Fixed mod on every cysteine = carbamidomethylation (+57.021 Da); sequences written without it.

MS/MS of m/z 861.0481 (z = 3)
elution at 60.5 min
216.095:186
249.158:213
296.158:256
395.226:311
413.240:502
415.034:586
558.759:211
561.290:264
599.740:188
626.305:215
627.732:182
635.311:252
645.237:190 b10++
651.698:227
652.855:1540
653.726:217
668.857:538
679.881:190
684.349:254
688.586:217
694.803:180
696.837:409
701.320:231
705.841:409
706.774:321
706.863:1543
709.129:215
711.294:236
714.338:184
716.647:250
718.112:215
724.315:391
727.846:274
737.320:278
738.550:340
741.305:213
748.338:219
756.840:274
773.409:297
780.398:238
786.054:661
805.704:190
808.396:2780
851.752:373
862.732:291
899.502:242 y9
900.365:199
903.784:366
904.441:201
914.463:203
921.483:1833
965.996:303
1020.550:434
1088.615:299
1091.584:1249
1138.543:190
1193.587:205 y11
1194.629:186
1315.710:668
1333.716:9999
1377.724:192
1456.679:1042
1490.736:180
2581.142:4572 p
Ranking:
1. VCTHNCEDICVMYDTGGPLAIR, tentative
Observed mass: 2580.122 Da

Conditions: Sample species: Cuniculiplasma divulgatum. Sample details: strain: S5 (JCM 30642T); material: cells; medium: modified DSMZ medium 88. Proteolytic enzyme: trypsin.